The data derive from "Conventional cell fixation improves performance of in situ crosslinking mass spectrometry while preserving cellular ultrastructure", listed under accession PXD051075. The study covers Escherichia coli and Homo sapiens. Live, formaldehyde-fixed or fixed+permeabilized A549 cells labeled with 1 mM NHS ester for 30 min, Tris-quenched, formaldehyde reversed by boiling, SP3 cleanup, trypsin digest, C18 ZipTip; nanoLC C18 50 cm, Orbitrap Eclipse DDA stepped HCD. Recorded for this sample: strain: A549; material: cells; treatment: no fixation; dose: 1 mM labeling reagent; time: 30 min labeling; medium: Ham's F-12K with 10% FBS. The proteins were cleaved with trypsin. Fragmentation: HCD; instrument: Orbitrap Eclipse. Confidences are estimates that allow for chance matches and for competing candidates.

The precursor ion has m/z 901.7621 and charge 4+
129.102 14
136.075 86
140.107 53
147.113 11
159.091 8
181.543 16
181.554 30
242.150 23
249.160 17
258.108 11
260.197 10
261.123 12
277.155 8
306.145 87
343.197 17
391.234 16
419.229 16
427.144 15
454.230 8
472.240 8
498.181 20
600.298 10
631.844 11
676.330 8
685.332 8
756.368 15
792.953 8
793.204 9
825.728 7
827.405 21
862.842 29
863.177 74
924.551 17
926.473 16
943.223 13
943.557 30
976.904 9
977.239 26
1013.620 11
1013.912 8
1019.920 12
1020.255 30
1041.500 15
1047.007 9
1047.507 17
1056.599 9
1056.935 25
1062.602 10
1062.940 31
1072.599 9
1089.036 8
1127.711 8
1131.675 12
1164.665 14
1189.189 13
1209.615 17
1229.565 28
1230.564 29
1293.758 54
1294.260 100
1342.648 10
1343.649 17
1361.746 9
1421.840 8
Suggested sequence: AAYLQETGK(+56.03)PLDETLK(+56.03)KALTGHLEEVVLALLK [very weak, 20%]; else AAYLQETGK(+56.03)PLDETLKK(+56.03)ALTGHLEEVVLALLK [very weak, 15%]; else anything else [moderate, 65%]
These differ only in where the modification sits.
Measured neutral mass: 3603.019 Da
Explained peaks (best match): 129.102 = y1-H2O, 136.075 = imm Y, 147.113 = y1, 260.197 = y2, 306.145 = b3, 343.197 = TGK(+56.03) internal, 391.234 = a4, 419.229 = b4, 472.240 = LQET internal, 676.330 = b6, 862.842 = y23 3+, 863.177 = y23 3+ isotope, 943.223 = y25 3+, 943.557 = y25 3+ isotope, 976.904 = y26 3+, 977.239 = y26 3+ isotope, 1013.620 = y9, 1019.920 = y27 3+, 1020.255 = y27 3+ isotope, 1062.602 = y28 3+, 1062.940 = y28 3+ isotope, 1293.758 = y23 2+, 1294.260 = y23 2+ isotope, 1421.840 = y13